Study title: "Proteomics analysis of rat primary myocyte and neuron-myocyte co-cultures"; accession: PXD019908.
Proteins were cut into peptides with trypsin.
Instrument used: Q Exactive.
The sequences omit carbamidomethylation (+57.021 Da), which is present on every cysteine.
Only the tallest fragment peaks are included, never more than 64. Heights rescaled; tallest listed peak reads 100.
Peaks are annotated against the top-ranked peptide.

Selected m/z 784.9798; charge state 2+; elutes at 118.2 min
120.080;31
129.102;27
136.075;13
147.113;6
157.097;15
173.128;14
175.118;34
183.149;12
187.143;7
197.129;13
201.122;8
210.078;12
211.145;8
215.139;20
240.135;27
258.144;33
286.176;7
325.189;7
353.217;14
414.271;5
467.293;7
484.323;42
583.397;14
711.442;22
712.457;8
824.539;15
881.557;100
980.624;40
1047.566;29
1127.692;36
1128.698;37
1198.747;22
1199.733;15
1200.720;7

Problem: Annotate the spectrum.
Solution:
mz,ion
175.118,y1+ +R
484.323,y4+ +PVL
583.397,y5+ +V
711.442,y6+ +Q
824.539,y7+ +L
881.557,y8+ +G
980.624,y9+ +V
1127.692,y10+ +F
1198.747,y11+ +A
157.097,b2+ +GV
258.144,b3+ +T
467.293,y4-NH3+
240.135,b3-H2O+
353.217,b4-H2O+
129.102,a2+
173.128,internal-VT-CO
187.143,internal-TL-CO
197.129,internal-VP
201.122,internal-VT
215.139,internal-TL
286.176,internal-TLA
325.189,internal-QVP
120.080,immonium F
1128.698,y10+ isotope

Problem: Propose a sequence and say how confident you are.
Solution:
  GVTLAFVGLQVPVLR, 99%